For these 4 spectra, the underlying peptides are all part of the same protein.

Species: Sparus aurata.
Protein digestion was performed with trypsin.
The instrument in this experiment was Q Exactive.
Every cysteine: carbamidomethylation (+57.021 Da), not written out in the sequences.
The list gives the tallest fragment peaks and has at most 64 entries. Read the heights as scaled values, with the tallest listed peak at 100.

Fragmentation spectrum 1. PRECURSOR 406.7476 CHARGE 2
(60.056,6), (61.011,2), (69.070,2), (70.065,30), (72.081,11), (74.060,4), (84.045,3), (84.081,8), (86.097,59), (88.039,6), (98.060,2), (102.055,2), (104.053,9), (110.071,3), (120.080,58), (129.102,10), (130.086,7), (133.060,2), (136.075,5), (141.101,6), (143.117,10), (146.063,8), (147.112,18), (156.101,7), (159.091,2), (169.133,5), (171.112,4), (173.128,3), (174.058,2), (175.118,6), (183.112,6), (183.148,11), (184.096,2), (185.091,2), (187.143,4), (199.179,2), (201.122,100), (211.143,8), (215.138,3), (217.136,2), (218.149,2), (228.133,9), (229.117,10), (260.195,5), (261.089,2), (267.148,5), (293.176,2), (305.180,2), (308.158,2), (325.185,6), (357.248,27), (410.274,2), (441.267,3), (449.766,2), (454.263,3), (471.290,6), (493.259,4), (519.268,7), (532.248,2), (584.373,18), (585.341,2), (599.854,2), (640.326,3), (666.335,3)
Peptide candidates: {"DILNPIK": "95%"}
Interpreted peaks:
(60.056,6) = ?, (61.011,2) = ?, (69.070,2) = ?, (70.065,30) = immonium P, (72.081,11) = ?, (74.060,4) = ?, (84.045,3) = ?, (84.081,8) = immonium K-NH3, (86.097,59) = immonium L/I, (88.039,6) = a1, (98.060,2) = ?, (102.055,2) = ?, (104.053,9) = ?, (110.071,3) = ?, (120.080,58) = ?, (129.102,10) = y1-H2O, (130.086,7) = y1-NH3, (133.060,2) = ?, (136.075,5) = ?, (141.101,6) = ?, (143.117,10) = ?, (146.063,8) = ?, (147.112,18) = y1, (156.101,7) = ?, (159.091,2) = ?, (169.133,5) = ?, (171.112,4) = ?, (173.128,3) = ?, (174.058,2) = ?, (175.118,6) = ?, (183.112,6) = ?, (183.148,11) = PI-CO internal, (184.096,2) = ?, (185.091,2) = ?, (187.143,4) = ?, (199.179,2) = ?, (201.122,100) = a2, (211.143,8) = PI internal, (215.138,3) = ?, (217.136,2) = ?, (218.149,2) = ?, (228.133,9) = LN internal, (229.117,10) = b2, (260.195,5) = y2, (261.089,2) = ?, (267.148,5) = ?, (293.176,2) = ?, (305.180,2) = ?, (308.158,2) = ?, (325.185,6) = LNP internal, (357.248,27) = y3, (410.274,2) = ?, (441.267,3) = ?, (449.766,2) = ?, (454.263,3) = y4-NH3, (471.290,6) = y4, (493.259,4) = ?, (519.268,7) = ?, (532.248,2) = ?, (584.373,18) = y5, (585.341,2) = ?, (599.854,2) = ?, (640.326,3) = ?, (666.335,3) = ?

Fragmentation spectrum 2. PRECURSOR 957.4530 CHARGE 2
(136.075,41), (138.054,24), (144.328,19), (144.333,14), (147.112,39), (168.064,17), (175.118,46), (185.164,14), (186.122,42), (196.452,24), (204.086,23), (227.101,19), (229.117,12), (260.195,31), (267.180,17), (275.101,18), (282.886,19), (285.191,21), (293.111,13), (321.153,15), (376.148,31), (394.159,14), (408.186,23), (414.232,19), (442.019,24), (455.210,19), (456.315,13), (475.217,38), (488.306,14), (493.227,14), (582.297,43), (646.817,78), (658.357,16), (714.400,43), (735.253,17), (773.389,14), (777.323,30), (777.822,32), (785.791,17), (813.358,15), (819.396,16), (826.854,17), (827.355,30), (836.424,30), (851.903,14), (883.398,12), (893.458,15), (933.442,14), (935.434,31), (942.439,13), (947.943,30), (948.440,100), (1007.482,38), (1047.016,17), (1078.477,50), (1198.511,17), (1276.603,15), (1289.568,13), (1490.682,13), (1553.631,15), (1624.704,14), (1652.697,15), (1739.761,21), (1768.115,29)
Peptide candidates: {"[Acetyl]-SYTVEERGNPNSLSYR": "99%"}
Interpreted peaks:
(136.075,41) = immonium Y, (138.054,24) = ?, (144.328,19) = ?, (144.333,14) = ?, (147.112,39) = ?, (168.064,17) = ?, (175.118,46) = y1, (185.164,14) = ?, (186.122,42) = ?, (196.452,24) = ?, (204.086,23) = ?, (227.101,19) = ?, (229.117,12) = VE internal, (260.195,31) = ?, (267.180,17) = ?, (275.101,18) = b2-H2O, (282.886,19) = ?, (285.191,21) = ?, (293.111,13) = b2, (321.153,15) = y2-NH3, (376.148,31) = b3-H2O, (394.159,14) = b3, (408.186,23) = y3-NH3, (414.232,19) = ?, (442.019,24) = ?, (455.210,19) = ?, (456.315,13) = ?, (475.217,38) = b4-H2O, (488.306,14) = ?, (493.227,14) = b4, (582.297,43) = y10²⁺, (646.817,78) = y11²⁺, (658.357,16) = ?, (714.400,43) = ?, (735.253,17) = ?, (773.389,14) = ?, (777.323,30) = ?, (777.822,32) = ?, (785.791,17) = ?, (813.358,15) = ?, (819.396,16) = y7-NH3, (826.854,17) = ?, (827.355,30) = ?, (836.424,30) = y7, (851.903,14) = ?, (883.398,12) = ?, (893.458,15) = ?, (933.442,14) = y8-NH3, (935.434,31) = ?, (942.439,13) = ?, (947.943,30) = ?, (948.440,100) = parent-H2O²⁺, (1007.482,38) = y9, (1047.016,17) = ?, (1078.477,50) = b9, (1198.511,17) = ?, (1276.603,15) = ?, (1289.568,13) = b11, (1490.682,13) = ?, (1553.631,15) = ?, (1624.704,14) = ?, (1652.697,15) = ?, (1739.761,21) = b15, (1768.115,29) = ?

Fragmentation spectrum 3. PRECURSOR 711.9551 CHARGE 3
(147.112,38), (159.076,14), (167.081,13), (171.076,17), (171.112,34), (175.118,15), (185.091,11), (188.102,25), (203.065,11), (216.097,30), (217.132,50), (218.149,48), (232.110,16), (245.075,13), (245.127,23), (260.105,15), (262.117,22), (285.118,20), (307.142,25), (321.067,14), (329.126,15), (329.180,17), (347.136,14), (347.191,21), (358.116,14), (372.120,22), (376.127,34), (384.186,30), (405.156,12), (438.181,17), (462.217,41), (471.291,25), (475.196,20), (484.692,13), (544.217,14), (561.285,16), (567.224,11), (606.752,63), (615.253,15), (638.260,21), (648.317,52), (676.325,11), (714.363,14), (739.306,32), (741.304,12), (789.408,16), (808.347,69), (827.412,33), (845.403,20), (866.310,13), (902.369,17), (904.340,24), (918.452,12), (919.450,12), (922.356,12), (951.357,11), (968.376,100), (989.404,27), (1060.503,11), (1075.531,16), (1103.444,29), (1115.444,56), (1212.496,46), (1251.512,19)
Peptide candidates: {"NTCVSASDSPFCCSVDEAK": "99%"}
Interpreted peaks:
(147.112,38) = y1, (159.076,14) = SA internal, (167.081,13) = SP-H2O internal, (171.076,17) = ?, (171.112,34) = ?, (175.118,15) = ?, (185.091,11) = SP internal, (188.102,25) = a2, (203.065,11) = SD internal, (216.097,30) = b2, (217.132,50) = PF-CO internal, (218.149,48) = y2, (232.110,16) = CV-CO internal, (245.075,13) = DE internal, (245.127,23) = PF internal, (260.105,15) = CV internal, (262.117,22) = ?, (285.118,20) = ?, (307.142,25) = ?, (321.067,14) = CC internal, (329.126,15) = CVS-H2O internal, (329.180,17) = y3-H2O, (347.136,14) = CVS internal, (347.191,21) = y3, (358.116,14) = b3-H2O, (372.120,22) = ?, (376.127,34) = b3, (384.186,30) = ?, (405.156,12) = PFC internal, (438.181,17) = ?, (462.217,41) = y4, (471.291,25) = ?, (475.196,20) = b4, (484.692,13) = y8²⁺, (544.217,14) = b5-H2O, (561.285,16) = y5, (567.224,11) = ?, (606.752,63) = y10²⁺, (615.253,15) = b6-H2O, (638.260,21) = ?, (648.317,52) = y6, (676.325,11) = ?, (714.363,14) = ?, (739.306,32) = ?, (741.304,12) = ?, (789.408,16) = ?, (808.347,69) = y7, (827.412,33) = ?, (845.403,20) = ?, (866.310,13) = ?, (902.369,17) = ?, (904.340,24) = b9-H2O, (918.452,12) = ?, (919.450,12) = ?, (922.356,12) = b9, (951.357,11) = y8-NH3, (968.376,100) = y8, (989.404,27) = ?, (1060.503,11) = ?, (1075.531,16) = ?, (1103.444,29) = ?, (1115.444,56) = y9, (1212.496,46) = y10, (1251.512,19) = ?
Probably mixed in: VAFNSYTAEMCK/2 at m/z 710.81, with 171.112: b2 | 307.142: y2 | 438.181: y3 | 567.224: y4 | 638.260: y5 | 739.306: y6 | 902.369: y7 | 989.404: y8 | 1103.444: y9

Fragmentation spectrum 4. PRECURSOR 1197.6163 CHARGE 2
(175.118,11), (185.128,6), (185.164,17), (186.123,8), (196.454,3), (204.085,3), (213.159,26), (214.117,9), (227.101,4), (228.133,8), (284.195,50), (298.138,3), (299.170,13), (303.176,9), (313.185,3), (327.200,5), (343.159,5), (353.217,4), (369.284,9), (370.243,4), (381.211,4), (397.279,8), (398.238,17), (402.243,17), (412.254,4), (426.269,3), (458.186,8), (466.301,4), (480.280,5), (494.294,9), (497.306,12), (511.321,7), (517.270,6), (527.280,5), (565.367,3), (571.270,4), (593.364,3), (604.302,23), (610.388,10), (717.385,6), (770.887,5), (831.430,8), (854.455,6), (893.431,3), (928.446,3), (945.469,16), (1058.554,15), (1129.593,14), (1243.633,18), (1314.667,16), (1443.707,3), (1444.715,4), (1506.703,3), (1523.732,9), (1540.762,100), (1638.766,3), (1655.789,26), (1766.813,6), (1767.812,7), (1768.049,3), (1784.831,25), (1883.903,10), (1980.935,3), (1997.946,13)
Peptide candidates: {"VIAINVEDPEANALNNISDVQR": "99%"}
Interpreted peaks:
(175.118,11) = y1, (185.128,6) = IA internal, (185.164,17) = a2, (186.123,8) = NV-CO internal, (196.454,3) = ?, (204.085,3) = ?, (213.159,26) = b2, (214.117,9) = NV internal, (227.101,4) = PE internal, (228.133,8) = IN internal, (284.195,50) = b3, (298.138,3) = PEA internal, (299.170,13) = AIN internal, (303.176,9) = y2, (313.185,3) = ?, (327.200,5) = INV internal, (343.159,5) = NVE internal, (353.217,4) = ?, (369.284,9) = a4, (370.243,4) = ?, (381.211,4) = ?, (397.279,8) = b4, (398.238,17) = AINV internal, (402.243,17) = y3, (412.254,4) = IAIN internal, (426.269,3) = ?, (458.186,8) = NVED internal, (466.301,4) = ?, (480.280,5) = ?, (494.294,9) = b5-NH3, (497.306,12) = ?, (511.321,7) = b5, (517.270,6) = y4, (527.280,5) = ?, (565.367,3) = ?, (571.270,4) = ?, (593.364,3) = b6-NH3, (604.302,23) = y5, (610.388,10) = b6, (717.385,6) = y6, (770.887,5) = y14²⁺, (831.430,8) = y7, (854.455,6) = b8, (893.431,3) = ?, (928.446,3) = y8-NH3, (945.469,16) = y8, (1058.554,15) = y9, (1129.593,14) = y10, (1243.633,18) = y11, (1314.667,16) = y12, (1443.707,3) = y13, (1444.715,4) = y13 iso1, (1506.703,3) = ?, (1523.732,9) = y14-NH3, (1540.762,100) = y14, (1638.766,3) = y15-NH3, (1655.789,26) = y15, (1766.813,6) = y16-H2O, (1767.812,7) = y16-NH3, (1768.049,3) = ?, (1784.831,25) = y16, (1883.903,10) = y17, (1980.935,3) = ?, (1997.946,13) = y18

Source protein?
inorganic diphosphatase (PPA1, A0A671XX14).

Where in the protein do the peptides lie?
SYTVEERGNPNSLSYR (2-17), DILNPIK (65-71), VIAINVEDPEANALNNISDVQR (157-178), NTCVSASDSPFCCSVDEAK (245-263).

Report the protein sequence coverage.
They account for 64 of the protein's 291 residues (22%).